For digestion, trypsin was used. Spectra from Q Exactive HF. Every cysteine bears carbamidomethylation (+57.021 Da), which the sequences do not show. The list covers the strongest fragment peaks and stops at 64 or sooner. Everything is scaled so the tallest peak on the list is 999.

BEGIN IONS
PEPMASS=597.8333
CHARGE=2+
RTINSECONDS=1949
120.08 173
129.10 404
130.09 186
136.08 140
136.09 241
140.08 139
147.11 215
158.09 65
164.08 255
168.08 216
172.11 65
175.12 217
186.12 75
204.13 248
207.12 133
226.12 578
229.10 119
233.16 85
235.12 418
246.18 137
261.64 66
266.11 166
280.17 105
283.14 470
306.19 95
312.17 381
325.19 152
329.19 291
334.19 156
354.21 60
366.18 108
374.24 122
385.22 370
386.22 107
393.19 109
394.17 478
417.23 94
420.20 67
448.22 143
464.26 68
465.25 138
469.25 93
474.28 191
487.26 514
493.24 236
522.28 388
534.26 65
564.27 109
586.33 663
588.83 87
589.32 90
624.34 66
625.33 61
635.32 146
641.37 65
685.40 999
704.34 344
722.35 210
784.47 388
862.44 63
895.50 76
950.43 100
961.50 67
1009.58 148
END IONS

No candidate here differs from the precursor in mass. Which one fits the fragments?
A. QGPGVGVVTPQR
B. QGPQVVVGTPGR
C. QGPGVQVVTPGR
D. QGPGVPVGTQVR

Choose B, QGPQVVVGTPGR. How many b and y ions does each candidate match? 3 for A, 8 for B, 4 for C and 3 for D.

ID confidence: 0.99
Fragment annotation: 158.09 = a2, 168.08 = b2-H2O, 175.12 = y1, 226.12 = internal PQ, 266.11 = b3-NH3, 283.14 = b3, 312.17 = y3-NH3, 325.19 = internal PQV, 329.19 = y3, 393.19 = b4-H2O, 394.17 = b4-NH3, 469.25 = y5-H2O, 487.26 = y5, 493.24 = b5-NH3, 586.33 = y6, 588.83 = prec-H2O^2, 589.32 = prec-NH3^2, 685.40 = y7, 784.47 = y8, 895.50 = y9-NH3, 1009.58 = y10
Likely also present: RIDHMEGEAQSYGLGK (3+, m/z 597.62): 147.11 = y1, 204.13 = y2, 374.24 = y4, 385.22 = b3, 522.28 = b4, 624.34 = y6